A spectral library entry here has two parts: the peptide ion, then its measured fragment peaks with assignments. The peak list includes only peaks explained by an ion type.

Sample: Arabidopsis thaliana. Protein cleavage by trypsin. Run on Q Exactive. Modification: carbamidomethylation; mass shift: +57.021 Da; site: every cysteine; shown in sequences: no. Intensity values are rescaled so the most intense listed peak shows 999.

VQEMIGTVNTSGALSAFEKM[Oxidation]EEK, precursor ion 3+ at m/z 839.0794
m/z 357.181 (I=313) [b3]
m/z 488.223 (I=120) [b4]
m/z 605.292 (I=90) [y10-18^2]
m/z 680.327 (I=65) [y5]
m/z 820.395 (I=77) [y15-18^2]
m/z 829.400 (I=253) [y15^2]
m/z 925.962 (I=264) [y18-64^2]
m/z 929.454 (I=65) [y17^2]
m/z 948.956 (I=208) [y18-18^2]
m/z 956.447 (I=176) [y7]
m/z 957.964 (I=999) [y18^2]
m/z 982.508 (I=126) [b19^2]
m/z 1005.500 (I=99) [y19-18^2]
m/z 1014.510 (I=413) [y19^2]
m/z 1027.484 (I=81) [y8]
m/z 1050.511 (I=153) [y9-64]
m/z 1080.030 (I=247) [y20^2]
m/z 1112.545 (I=213) [y21-64^2]
m/z 1114.508 (I=438) [y9]
m/z 1135.551 (I=217) [y21-18^2]
m/z 1144.546 (I=339) [y21^2]
m/z 1291.661 (I=203) [y12-64]
m/z 1355.672 (I=295) [y12]
m/z 1442.684 (I=447) [y13]
m/z 1543.738 (I=378) [y14]
m/z 1657.779 (I=509) [y15]
Match probability: 0.99